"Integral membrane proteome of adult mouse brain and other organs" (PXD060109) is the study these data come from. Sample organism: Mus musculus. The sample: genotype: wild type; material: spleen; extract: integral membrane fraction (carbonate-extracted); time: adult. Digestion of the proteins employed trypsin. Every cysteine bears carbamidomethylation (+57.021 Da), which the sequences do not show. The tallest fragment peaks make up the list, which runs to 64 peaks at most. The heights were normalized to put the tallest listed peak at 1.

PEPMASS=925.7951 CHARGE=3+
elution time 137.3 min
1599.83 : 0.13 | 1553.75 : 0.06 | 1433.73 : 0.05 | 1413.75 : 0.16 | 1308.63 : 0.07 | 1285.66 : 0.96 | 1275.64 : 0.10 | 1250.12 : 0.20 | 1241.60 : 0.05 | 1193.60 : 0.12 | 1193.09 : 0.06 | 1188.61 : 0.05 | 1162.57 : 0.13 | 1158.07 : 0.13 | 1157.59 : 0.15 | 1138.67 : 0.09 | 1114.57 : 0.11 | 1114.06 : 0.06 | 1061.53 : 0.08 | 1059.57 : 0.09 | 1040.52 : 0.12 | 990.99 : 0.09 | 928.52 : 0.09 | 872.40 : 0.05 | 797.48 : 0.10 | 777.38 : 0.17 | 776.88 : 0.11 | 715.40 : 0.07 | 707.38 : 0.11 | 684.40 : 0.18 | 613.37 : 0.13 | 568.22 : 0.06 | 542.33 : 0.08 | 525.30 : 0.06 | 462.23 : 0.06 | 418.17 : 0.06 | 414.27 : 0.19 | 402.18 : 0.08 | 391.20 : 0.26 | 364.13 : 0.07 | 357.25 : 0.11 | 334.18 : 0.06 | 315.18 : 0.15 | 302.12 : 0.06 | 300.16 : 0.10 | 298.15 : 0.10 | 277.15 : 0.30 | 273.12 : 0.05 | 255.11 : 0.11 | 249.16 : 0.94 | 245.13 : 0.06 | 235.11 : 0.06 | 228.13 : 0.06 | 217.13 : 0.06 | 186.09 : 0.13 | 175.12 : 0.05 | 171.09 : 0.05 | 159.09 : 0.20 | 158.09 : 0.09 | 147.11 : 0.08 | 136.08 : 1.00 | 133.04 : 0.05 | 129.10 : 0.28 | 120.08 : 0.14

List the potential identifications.
1. YINASFVMSYWKPEMMIAAQGPLK, firm

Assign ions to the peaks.
136.08 -> immonium Y; 1285.66 -> y12+; 249.16 -> a2+; 277.15 -> b2+; 129.10 -> y1-H2O+; 391.20 -> b3+; 1250.12 -> y22++; 159.09 -> immonium W; 414.27 -> y4+; 684.40 -> y7+; 777.38 -> b7-H2O+; 1413.75 -> y13+; 1157.59 -> y20++; 315.18 -> int WK; 120.08 -> immonium F; 613.37 -> y6+; 1599.83 -> y14+; 186.09 -> int NA; 1193.60 -> y21++ isotope; 1040.52 -> y18++; 707.38 -> y13++; 1114.57 -> y19++ isotope; 357.25 -> y3+; 255.11 -> int NAS-H2O; 797.48 -> y8+; 158.09 -> int NA-CO; 928.52 -> y9+; 990.99 -> y17++; 1059.57 -> y10+; 147.11 -> y1+; 542.33 -> y5+; 525.30 -> y5-NH3+; 334.18 -> int SFV; 568.22 -> int MSYW; 462.23 -> b4+; 1193.09 -> y21++; 1114.06 -> y19++; 228.13 -> int IN; 235.11 -> int SF; 1188.61 -> y11+; 273.12 -> int NAS; 1241.60 -> y22-NH3++

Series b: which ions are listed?
b2, b3 and b4.

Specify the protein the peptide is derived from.
Receptor-type tyrosine-protein phosphatase C (Ptprc, P06800), residues 1006 to 1029.

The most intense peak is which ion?
m/z 136.08 is identified as immonium Y, representing the immonium ion of tyrosine.